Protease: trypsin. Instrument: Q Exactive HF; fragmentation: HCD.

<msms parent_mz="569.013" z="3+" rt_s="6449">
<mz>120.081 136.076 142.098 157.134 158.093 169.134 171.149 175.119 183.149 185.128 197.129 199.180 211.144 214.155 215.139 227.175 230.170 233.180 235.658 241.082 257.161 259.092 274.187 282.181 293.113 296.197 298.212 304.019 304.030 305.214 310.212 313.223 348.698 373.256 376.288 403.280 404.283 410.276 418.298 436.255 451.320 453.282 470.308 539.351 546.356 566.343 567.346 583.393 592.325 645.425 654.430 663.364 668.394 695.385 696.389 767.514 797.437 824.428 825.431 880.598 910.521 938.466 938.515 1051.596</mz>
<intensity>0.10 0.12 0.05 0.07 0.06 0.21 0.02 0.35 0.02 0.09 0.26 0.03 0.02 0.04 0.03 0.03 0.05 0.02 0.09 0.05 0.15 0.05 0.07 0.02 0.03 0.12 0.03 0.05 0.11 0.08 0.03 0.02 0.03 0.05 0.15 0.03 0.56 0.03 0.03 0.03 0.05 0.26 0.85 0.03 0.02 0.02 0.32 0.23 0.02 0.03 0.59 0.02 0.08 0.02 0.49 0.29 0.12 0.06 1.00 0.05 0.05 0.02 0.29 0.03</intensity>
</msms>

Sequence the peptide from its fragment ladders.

The 3+ precursor at m/z 569.013 corresponds to a neutral mass of 1704.017 Da.

Reading from the C-terminal end, the y series starts at water plus a proton (19.018):
y1 175.119: +156.101 = R
y2 274.187: +99.068 = V
y3 373.256: +99.069 = V
y4 470.308: +97.052 = P
y5 583.393: +113.085 = L/I
y6 654.430: +71.037 = A
y7 767.514: +113.084 = L/I
y8 880.598: +113.084 = L/I
Last y ion to MH+: 824.43 = residues left unassigned

b series, reading in from the N-terminus, initial value a proton (1.007):
b1 404.283: +403.276 = V with the terminal +304.21
b2 567.346: +163.063 = Y
b3 696.389: +129.043 = E
b4 825.431: +129.042 = E
b5 938.515: +113.084 = L/I
b6 1051.596: +113.081 = L/I

The matched sequence, (tmtpro)-VYEELLAIPVVR, has a theoretical mass of 1704.015 Da. Telling L from I takes more than these masses.

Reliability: 99%
Fragment matches: 825.431 b4, 470.308 y4, 654.430 y6, 404.283 b1, 696.389 b3, 175.119 y1, 567.346 b2, 938.515 b5, 767.514 y7, 453.282 y4-NH3, 197.129 int(PV), 583.393 y5, 169.134 int(PV-CO), 257.161 y2-NH3, 376.288 a1, 136.076 immonium Y, 296.197 int(PVV), 797.437 a4, 235.658 y4^2, 185.128 int(LA), 668.394 a3, 305.214 intact tag, 157.134 int(LA-CO), 274.187 y2, 158.093 y1-NH3, 373.256 y3, 910.521 a5, 241.082 int(EE-H2O), 880.598 y8, 259.092 int(EE), 227.175 int(LL), 293.113 int(YE), 298.212 int(LLA), 310.212 int(IPV), 1051.596 b6, 199.180 int(LL-CO), 539.351 a2, 211.144 int(IP), 183.149 int(IP-CO), 282.181 int(AIP)